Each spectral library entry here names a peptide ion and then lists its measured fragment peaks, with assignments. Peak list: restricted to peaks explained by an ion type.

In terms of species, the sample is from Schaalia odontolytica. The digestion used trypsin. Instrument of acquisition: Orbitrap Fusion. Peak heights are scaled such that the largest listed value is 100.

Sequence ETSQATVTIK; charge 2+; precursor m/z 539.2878
{"mz": 147.112, "i": 15}[y1] {"mz": 203.102, "i": 15}[a2] {"mz": 213.086, "i": 11}[b2-H2O] {"mz": 231.097, "i": 10}[b2] {"mz": 361.244, "i": 27}[y3]
{"mz": 428.174, "i": 11}[b4-H2O] {"mz": 460.312, "i": 11}[y4] {"mz": 561.360, "i": 56}[y5] {"mz": 632.398, "i": 100}[y6] {"mz": 742.444, "i": 11}[y7-H2O]
{"mz": 743.431, "i": 41}[y7-NH3] {"mz": 760.454, "i": 24}[y7] {"mz": 830.465, "i": 25}[y8-NH3] {"mz": 847.487, "i": 84}[y8]
Reliability: strong, 90%